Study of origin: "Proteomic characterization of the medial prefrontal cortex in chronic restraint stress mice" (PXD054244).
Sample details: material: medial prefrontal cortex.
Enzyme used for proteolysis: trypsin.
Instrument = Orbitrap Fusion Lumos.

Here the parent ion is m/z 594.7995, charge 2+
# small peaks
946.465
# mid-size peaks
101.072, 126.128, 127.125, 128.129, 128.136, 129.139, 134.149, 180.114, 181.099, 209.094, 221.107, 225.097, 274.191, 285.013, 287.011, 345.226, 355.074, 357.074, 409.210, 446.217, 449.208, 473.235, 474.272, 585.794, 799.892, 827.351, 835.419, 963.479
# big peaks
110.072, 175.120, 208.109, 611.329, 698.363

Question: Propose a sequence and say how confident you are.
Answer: QPQHSHEAVR
Confidence: 99%

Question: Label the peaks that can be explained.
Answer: 175.12 = y1, 274.19 = y2, 345.23 = y3, 474.27 = y4, 611.33 = y5, 698.36 = y6, 835.42 = y7, 963.48 = y8, 409.21 = y7-H2O++, 946.47 = y8-NH3, 208.11 = b2-H2O, 209.09 = b2-NH3, 827.35 = b7-NH3, 449.21 = b8-H2O++, 101.07 = a1, 585.79 = p-H2O++, 110.07 = immonium H

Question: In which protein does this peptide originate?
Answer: Protein FAM131B (Fam131b, Q3TY60), residues 98 to 107.

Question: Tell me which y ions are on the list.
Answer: y1, y2, y3, y4, y5, y6, y7 and y8.